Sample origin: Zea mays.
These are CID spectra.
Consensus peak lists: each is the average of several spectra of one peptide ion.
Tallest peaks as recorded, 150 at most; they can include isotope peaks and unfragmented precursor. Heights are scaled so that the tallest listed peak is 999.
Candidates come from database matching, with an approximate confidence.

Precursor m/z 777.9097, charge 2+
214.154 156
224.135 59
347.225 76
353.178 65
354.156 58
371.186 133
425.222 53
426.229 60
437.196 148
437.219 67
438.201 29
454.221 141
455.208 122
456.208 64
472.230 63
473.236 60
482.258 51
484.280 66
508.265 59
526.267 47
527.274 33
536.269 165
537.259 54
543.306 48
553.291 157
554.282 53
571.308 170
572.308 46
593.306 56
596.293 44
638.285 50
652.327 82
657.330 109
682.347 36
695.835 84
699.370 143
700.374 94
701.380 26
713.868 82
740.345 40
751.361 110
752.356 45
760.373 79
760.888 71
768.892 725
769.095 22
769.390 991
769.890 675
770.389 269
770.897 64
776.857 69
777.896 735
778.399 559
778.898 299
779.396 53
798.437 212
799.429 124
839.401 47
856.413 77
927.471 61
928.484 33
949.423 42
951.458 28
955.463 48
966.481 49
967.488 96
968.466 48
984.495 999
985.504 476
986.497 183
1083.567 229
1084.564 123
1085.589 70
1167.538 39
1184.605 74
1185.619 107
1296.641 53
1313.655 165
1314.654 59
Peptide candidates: {"QLETVGEVQSHLSK": "99%"}
Mods: none
Molecular formula: C66H111N19O24
Monoisotopic mass: 1553.8049 Da
Explained intensity: 86%
Bonds covered: 11 of 13
Order taken from the database: L12-K14
Peak labels: 984.495: b9, 769.390: prec-17(2+), 777.896: prec(2+), 768.892: prec-18(2+), 769.890: prec-17(2+)+i, 778.399: prec(2+)+i, 985.504: b9+i, 778.898: prec(2+)+2i, 770.389: prec-17(2+)+2i, 1083.567: y10, 798.437: y7, 986.497: b9+2i, 571.308: b5, 1313.655: y12, 553.291: b5-18, 214.154: a2, 699.370: y6, 454.221: b4-18, 371.186: b3, 799.429: y7+i, 1084.564: y10+i, 455.208: b4-17, 657.330: y12(2+), 1185.619: y11+i, 967.488: b9-17, 700.374: y6+i, 695.835: b13-18(2+), 652.327: b12-18(2+), 713.868: y13(2+), 856.413: b8, 347.225: y3, 1184.605: y11, 484.280: y4, 353.178: b3-18, 770.897: prec-17(2+)+3i, 456.208: b4-17+i, 472.230: b4, 927.471: y8, 224.135: b2-18, 1314.654: y12+i, 354.156: b3-17, 1296.641: y12-17, 779.396: prec(2+)+3i, 554.282: b5-17, 966.481: b9-18, 543.306: a5, 839.401: b8-17, 572.308: b5+i, 596.293: b11-17(2+), 740.345: b7-17, 682.347: y6-17, 928.484: y8+i, 701.380: y6+2i